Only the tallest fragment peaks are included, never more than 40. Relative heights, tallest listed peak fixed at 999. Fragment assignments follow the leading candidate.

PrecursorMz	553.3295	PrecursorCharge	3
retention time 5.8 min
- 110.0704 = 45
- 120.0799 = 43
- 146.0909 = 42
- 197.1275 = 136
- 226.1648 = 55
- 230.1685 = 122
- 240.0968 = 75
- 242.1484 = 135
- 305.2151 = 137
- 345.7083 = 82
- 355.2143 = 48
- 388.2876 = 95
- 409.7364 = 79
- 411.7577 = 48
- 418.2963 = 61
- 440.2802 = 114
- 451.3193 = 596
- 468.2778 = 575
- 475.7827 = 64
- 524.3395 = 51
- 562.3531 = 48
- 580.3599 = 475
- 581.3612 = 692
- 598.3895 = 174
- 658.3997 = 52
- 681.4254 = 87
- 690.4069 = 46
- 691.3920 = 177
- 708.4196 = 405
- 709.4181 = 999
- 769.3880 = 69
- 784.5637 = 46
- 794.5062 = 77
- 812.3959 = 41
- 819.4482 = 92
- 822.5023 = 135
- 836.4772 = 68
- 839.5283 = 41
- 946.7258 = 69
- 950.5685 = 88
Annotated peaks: 451.3193 [y1 +K[TMTpro]], 226.1648 [y1²⁺], 580.3599 [y2 +E], 708.4196 [y3 +Q], 836.4772 [y4 +Q], 468.2778 [b1 +[TMTpro]-Y], 581.3612 [b2 +L], 709.4181 [b3 +Q], 822.5023 [b4 +L], 950.5685 [b5 +Q], 562.3531 [y2-H2O], 690.4069 [y3-H2O], 691.3920 [y3-NH3], 345.7083 [y3-H2O²⁺], 819.4482 [y4-NH3], 409.7364 [y4-H2O²⁺], 440.2802 [a1], 681.4254 [a3], 794.5062 [a4], 242.1484 [int LQ], 305.2151 [cleaved tag]
First choice: [TMTpro]-YLQLQQEK[TMTpro]
Reliability: 0.99
Calculated mass: 1656.9696 Da; Mass error: -1.8 ppm; Explained intensity: 80%; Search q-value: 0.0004; Protein: Golgi integral membrane protein 4 (GOLIM4, O00461); Location: 157-164; Precursor neutral mass: 1656.967 Da; Order not fixed by the main ion series: none

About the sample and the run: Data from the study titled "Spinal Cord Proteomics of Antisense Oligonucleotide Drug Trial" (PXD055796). Species sampled: Homo sapiens. Digest: trypsin. The measurements used Orbitrap Astral as the mass spectrometer and HCD for fragmentation.